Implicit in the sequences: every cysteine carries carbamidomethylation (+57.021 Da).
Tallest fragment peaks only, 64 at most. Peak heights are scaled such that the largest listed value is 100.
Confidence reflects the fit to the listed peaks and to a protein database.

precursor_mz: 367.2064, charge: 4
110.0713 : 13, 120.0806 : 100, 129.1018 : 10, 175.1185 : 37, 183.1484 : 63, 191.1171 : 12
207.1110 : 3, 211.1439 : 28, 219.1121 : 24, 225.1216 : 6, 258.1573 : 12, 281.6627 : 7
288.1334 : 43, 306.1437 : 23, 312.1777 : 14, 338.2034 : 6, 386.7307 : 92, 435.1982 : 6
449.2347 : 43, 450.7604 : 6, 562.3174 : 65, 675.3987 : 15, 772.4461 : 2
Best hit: FASFLGAPIIHHR (very high)
Modified residues: none
Calculated monoisotopic mass: 1464.7990 Da
Cleavages seen: 9 of 12
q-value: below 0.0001
Organism: Pseudomonas putida
Measured neutral mass: 1464.796 Da
Peak identities: immonium F at 120.0806; y6 2+ at 386.7307; y4 at 562.3174; internal-PI-CO at 183.1484; b3-H2O at 288.1334; y3 at 449.2347; y1 at 175.1185; internal-PI at 211.1439; b2 at 219.1121; b3 at 306.1437; y5 at 675.3987; y2 at 312.1777; immonium H at 110.0713; a2 at 191.1171; y6 3+ at 258.1573; y4 2+ at 281.6627; y8 2+ at 450.7604; b4-H2O at 435.1982; y3 2+ at 225.1216; y5 2+ at 338.2034; y6 at 772.4461

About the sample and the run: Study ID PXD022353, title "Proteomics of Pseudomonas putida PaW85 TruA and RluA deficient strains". Species: Pseudomonas putida KT2440. Sample details: strain: PaW85 (KT2440 isogenic); material: whole cells; genotype: wild type; medium: M9 glucose + casamino acids; time: mid-log phase. Digest: trypsin. Spectra were acquired on LTQ Orbitrap XL.